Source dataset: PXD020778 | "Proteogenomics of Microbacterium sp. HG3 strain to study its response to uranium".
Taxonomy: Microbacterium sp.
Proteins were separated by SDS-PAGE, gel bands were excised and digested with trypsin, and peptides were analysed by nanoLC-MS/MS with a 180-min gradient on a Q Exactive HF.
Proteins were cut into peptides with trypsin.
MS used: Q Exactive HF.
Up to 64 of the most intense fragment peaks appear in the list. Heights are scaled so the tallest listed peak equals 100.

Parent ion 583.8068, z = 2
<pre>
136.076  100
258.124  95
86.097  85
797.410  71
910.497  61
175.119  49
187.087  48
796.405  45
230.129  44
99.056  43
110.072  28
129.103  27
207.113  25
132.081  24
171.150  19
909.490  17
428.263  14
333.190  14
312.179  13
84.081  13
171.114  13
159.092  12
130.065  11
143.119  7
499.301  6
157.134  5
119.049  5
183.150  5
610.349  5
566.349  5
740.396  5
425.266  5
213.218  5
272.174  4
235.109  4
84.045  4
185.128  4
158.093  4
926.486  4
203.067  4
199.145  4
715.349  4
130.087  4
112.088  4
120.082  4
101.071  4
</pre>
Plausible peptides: {"AWIGENAIHR": 0.99}
PTMs: none
Elemental formula: C52H79N17O14
Theoretical neutral mass: 1165.5992 Da
Precursor error: -0.2 ppm
Matched intensity: 45%
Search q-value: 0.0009
Observed mass: 1165.599 Da
Order not shown by the fragments: A1-W2, G4-E5, N6-A7
Ion assignments:
immonium E-H2O 84.045
immonium L/I 86.097
immonium H 110.072
immonium R-NH3 112.088
IG-CO internal 143.119
AI-CO internal 157.134
y1-NH3 158.093
immonium W 159.092
IG internal 171.114
y1 175.119
AI internal 185.128
a2 230.129
b2 258.124
y2 312.179
y3 425.266
y5 610.349
y7 796.405
y8 909.490